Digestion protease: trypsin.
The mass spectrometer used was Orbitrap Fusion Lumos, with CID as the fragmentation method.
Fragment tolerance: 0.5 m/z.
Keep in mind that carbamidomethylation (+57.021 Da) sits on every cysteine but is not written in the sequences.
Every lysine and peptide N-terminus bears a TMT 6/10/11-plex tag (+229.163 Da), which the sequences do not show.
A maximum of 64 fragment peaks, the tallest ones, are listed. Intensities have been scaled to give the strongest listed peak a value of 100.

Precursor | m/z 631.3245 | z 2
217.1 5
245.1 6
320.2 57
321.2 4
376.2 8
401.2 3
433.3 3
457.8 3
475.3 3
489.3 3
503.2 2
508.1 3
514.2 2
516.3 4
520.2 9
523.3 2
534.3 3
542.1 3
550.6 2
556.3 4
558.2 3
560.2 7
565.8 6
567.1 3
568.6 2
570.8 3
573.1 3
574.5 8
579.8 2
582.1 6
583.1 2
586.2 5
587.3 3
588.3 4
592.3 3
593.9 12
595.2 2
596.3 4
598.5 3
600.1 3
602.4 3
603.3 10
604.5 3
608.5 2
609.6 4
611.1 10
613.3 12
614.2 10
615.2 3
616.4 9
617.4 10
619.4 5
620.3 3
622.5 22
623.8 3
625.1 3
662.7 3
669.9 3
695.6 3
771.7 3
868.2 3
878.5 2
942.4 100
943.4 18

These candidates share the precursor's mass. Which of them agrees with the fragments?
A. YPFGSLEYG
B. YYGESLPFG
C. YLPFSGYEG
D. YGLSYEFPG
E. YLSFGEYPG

The answer is YYGESLPFG, option B.

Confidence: fairly confident, 95%
Assigned peaks:
- 320.2: y3
- 433.3: y4
- 520.2: y5
- 556.3: b2
- 613.3: b3
- 942.4: b6
- 595.2: b3-H2O
- 622.5: p-H2O²⁺
- 943.4: b6 iso1